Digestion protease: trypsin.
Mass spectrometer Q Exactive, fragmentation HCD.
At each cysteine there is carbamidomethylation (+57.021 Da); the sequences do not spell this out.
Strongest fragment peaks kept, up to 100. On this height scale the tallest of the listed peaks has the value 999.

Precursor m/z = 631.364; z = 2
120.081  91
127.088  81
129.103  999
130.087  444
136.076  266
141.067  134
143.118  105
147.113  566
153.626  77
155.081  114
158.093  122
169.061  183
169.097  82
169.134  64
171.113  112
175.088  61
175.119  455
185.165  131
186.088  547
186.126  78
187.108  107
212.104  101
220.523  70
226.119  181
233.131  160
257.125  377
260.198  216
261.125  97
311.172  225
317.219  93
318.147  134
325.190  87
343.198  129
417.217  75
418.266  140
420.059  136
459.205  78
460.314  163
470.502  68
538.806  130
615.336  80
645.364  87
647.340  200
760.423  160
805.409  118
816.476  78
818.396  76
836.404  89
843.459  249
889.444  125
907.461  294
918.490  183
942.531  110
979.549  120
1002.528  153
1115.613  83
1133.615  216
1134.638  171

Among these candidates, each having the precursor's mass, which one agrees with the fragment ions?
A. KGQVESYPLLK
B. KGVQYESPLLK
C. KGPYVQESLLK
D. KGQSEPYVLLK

Chosen: C (KGPYVQESLLK). Matched b and y ion counts: 8 for A, 8 for B, 10 for C and 8 for D.

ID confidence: 0.90
Annotated peaks: y1 = 147.113 | y2 = 260.198 | y4 = 460.314 | y8 = 979.549 | y9^2 = 538.806 | y10 = 1133.615 | b2 = 186.126 | b8 = 889.444 | b9 = 1002.528 | b10 = 1115.613 | y1-H2O = 129.103 | y1-NH3 = 130.087 | b2-NH3 = 169.097 | internal GPY = 318.147 | internal GPYV = 417.217 | Y immonium = 136.076